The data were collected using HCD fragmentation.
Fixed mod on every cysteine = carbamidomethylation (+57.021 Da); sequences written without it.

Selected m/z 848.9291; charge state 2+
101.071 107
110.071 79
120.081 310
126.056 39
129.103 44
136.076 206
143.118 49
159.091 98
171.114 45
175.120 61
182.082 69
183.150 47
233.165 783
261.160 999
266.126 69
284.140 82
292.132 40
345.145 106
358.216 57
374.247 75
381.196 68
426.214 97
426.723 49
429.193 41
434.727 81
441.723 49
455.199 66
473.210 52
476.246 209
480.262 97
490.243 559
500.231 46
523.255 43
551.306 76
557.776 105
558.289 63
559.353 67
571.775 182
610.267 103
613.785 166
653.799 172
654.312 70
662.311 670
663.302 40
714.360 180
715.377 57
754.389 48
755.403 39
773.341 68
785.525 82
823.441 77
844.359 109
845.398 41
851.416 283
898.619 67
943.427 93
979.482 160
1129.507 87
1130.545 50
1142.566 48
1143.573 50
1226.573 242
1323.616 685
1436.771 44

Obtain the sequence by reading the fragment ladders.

Precursor (2+) at m/z 848.9291: neutral mass 1695.844 Da.

From the C-terminus, the y series, with water plus one proton (19.018) as its origin:
y1 182.082: +163.064 = Y
y2 345.145: +163.063 = Y
y3 473.210: +128.065 = Q
y4 610.267: +137.057 = H
y6 844.359: +234.092 = a mass that would fit A + Y, or F + S, or H + P
y7 943.427: +99.068 = V
y8 1129.507: +186.080 = W
y9 1226.573: +97.066 = P
y10 1323.616: +97.043 = P
Gap from the last y ion to MH+: 373.23 = a gap that this step does not resolve

Reading from the N-terminal end, the b series starts at a proton (1.007):
b2 261.160: +260.153 = a mass that would fit F + L/I
b3 374.247: +113.087 = L/I

The steps fix <gap 260.153>LPPWV<gap 234.092>HQYY, where a mass stands for residues that they leave open. L = Leu or Ile.

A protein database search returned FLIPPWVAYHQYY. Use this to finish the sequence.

The gap of 260.153 is FL, calculated 260.152.
The gap of 234.092 is AY, calculated 234.100.
The whole peptide comes to 1695.845 Da, against 1695.844 measured.

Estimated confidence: 99%
What each peak is: [(261.160, "b(2)"), (233.165, "a(2)"), (1323.616, "y(10)"), (662.311, "y(10)++"), (120.081, "Imm-F"), (1226.573, "y(9)"), (136.076, "Imm-Y"), (714.360, "int PPWVAY"), (653.799, "y(10)-NH3++"), (613.785, "y(9)++"), (844.359, "y(6)"), (101.071, "Imm-Q"), (345.145, "y(2)"), (610.267, "y(4)"), (159.091, "Imm-W"), (480.262, "int PPWV"), (943.427, "y(7)"), (1129.507, "y(8)"), (284.140, "int PW"), (110.071, "Imm-H"), (374.247, "b(3)"), (182.082, "y(1)"), (266.126, "int HQ"), (473.210, "y(3)"), (143.118, "int VA-CO"), (171.114, "int VA"), (292.132, "int QY")]